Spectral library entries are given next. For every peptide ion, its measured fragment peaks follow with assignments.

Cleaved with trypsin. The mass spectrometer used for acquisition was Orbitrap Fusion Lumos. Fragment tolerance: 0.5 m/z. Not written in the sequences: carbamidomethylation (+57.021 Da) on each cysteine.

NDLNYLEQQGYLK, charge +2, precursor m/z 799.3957
110.2 / 33 | 129.1 / 43 y(1)-H2O | 130.1 / 24 | 136.1 / 22 Y immonium | 147.1 / 29 y(1) | 175.1 / 21
185.2 / 23 | 201.2 / 21 | 202.2 / 27 a(2) | 227.3 / 19 | 228.3 / 28 | 230.1 / 100 b(2)
243.2 / 17 y(2)-NH3 | 260.2 / 24 y(2) | 298.2 / 23 | 308.3 / 18 | 325.2 / 20 b(3)-H2O | 326.2 / 21 b(3)-NH3
343.2 / 84 b(3) | 412.3 / 21 | 423.4 / 26 y(3) | 440.3 / 19 b(4)-NH3 | 457.3 / 27 b(4) | 459.3 / 18
480.3 / 49 y(4) | 558.4 / 17 | 575.2 / 17 | 591.4 / 17 y(5)-NH3 | 608.4 / 33 y(5) | 620.3 / 19 b(5)
719.4 / 36 y(6)-NH3 | 736.4 / 23 y(6) | 781.5 / 18 | 847.6 / 20 | 865.5 / 64 y(7) | 866.6 / 19 y(7)+i
978.6 / 73 y(8) | 979.6 / 27 y(8)+i | 1141.7 / 38 y(9) | 1255.7 / 22 y(10)
Chance of being right: 99%

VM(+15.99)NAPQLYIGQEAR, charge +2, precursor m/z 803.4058
136.2 / 50 Y immonium | 137.1 / 9 | 166.1 / 45 | 175.1 / 19 y(1) | 187.1 / 9 | 226.2 / 16
230.2 / 10 | 246.2 / 16 y(2) | 247.1 / 48 b(2) | 262.1 / 16 | 297.2 / 12 | 333.1 / 18 a(3)
339.2 / 9 | 350.2 / 14 | 351.2 / 9 | 361.2 / 64 b(3) | 362.2 / 17 b(3)+i | 368.3 / 9
404.2 / 12 a(4) | 432.3 / 32 b(4) | 433.3 / 14 | 527.4 / 15 | 560.3 / 35 y(5) | 561.3 / 15 y(5)+i
588.4 / 9 | 673.4 / 25 y(6) | 674.4 / 11 y(6)+i | 786.5 / 11 | 836.5 / 23 y(7) | 837.4 / 37
937.6 / 11 | 949.6 / 10 y(8) | 950.6 / 16 | 995.0 / 9 | 1030.5 / 14 | 1050.6 / 9
1174.7 / 38 y(10) | 1175.7 / 100 | 1176.7 / 12 | 1360.7 / 10 b(12)
Chance of being right: 99%

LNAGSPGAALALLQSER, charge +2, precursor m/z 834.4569
129.2 / 41 | 130.2 / 21 | 136.1 / 30 | 175.2 / 43 y(1) | 183.2 / 31 | 185.1 / 29
186.1 / 21 | 187.1 / 30 | 197.2 / 34 | 199.2 / 35 | 211.2 / 34 b(2)-NH3 | 216.2 / 22
226.2 / 28 | 227.2 / 36 | 228.3 / 50 b(2) | 229.2 / 22 | 243.2 / 40 | 286.2 / 21 y(2)-H2O
298.2 / 22 | 299.2 / 23 b(3) | 300.3 / 24 | 318.2 / 35 | 330.2 / 22 | 390.2 / 23
425.3 / 23 b(5)-H2O | 443.2 / 22 b(5) | 491.3 / 26 | 607.4 / 25 | 613.4 / 25 y(12)^2 | 632.4 / 29 y(5)
735.4 / 25 | 745.4 / 25 y(6) | 816.5 / 54 y(7) | 817.4 / 21 y(7)+i | 873.4 / 36 | 906.5 / 31 b(11)-NH3
929.6 / 33 y(8) | 1000.7 / 28 y(9) | 1122.7 / 31 | 1225.7 / 100 y(12)
Chance of being right: 99%